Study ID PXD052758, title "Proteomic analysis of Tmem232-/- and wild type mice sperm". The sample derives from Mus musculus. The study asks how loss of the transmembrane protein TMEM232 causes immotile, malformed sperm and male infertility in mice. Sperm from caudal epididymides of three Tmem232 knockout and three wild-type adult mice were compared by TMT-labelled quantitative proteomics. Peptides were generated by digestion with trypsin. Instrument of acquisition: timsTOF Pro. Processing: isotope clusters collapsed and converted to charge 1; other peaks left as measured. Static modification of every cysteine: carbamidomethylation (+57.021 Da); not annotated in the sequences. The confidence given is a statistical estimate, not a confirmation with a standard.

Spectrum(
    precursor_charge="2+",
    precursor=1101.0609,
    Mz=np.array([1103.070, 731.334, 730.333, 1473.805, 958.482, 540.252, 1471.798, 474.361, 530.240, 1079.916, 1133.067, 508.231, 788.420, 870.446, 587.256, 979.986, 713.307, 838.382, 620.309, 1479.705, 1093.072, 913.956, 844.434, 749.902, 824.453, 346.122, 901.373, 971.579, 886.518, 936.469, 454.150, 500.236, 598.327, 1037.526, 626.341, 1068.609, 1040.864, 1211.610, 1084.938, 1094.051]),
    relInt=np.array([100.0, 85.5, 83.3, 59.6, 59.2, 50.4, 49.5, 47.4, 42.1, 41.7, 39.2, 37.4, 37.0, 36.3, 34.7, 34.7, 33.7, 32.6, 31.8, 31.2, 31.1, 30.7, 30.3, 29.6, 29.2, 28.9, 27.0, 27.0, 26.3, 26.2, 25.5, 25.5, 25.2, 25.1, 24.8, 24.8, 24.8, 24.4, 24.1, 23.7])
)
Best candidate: VWANCVPCSLQEADVVLLK, weak
Neutral mass: 2200.107 Da
Annotated peaks:
m/z 713.31: b6-NH3
m/z 730.33: b6
m/z 886.52: y8
m/z 913.96: y16-H2O++
m/z 958.48: y17++
m/z 1471.80: y13